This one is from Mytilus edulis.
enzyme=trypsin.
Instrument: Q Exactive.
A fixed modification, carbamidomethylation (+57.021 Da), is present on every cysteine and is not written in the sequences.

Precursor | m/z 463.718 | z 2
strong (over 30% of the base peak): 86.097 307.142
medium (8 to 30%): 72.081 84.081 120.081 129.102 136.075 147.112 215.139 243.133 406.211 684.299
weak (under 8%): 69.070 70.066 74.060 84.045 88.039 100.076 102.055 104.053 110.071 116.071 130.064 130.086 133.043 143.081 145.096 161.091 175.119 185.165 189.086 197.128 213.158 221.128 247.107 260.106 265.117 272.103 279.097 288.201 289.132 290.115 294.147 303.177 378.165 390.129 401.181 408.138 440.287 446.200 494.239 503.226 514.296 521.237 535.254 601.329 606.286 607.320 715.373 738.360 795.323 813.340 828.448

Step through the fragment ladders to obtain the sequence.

At charge 2+, a precursor m/z of 463.718 gives a neutral mass of 925.421 Da.

The y ions, taken from the C-terminus, build up from water plus a proton (19.018):
y1 147.112: +128.094 = K
y2 307.142: +160.030 = C(+57.02)
y3 406.211: +99.069 = V
y4 521.237: +115.026 = D
y5 684.299: +163.062 = Y
y6 813.340: +129.041 = E
Whole peptide (MH+) minus the last y ion: 113.09 = L/I

Peptide: IEYDVCK | calculated mass: 925.422 Da. Note that the steps do not separate L from I.

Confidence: 99%
Fragment matches:
72.081 → Imm-V
84.045 → Imm-E-H2O
84.081 → Imm-K-NH3
86.097 → Imm-L/I
88.039 → Imm-D
102.055 → Imm-E
129.102 → y1-H2O
130.086 → y1-NH3
133.043 → Imm-C(cam)
136.075 → Imm-Y
147.112 → y1
215.139 → a2
243.133 → b2
260.106 → VC internal
279.097 → YD internal
289.132 → y2-H2O
290.115 → y2-NH3
307.142 → y2
378.165 → YDV internal
390.129 → EYD-H2O internal
406.211 → y3
408.138 → EYD internal
503.226 → y4-H2O
521.237 → y4
684.299 → y5
813.340 → y6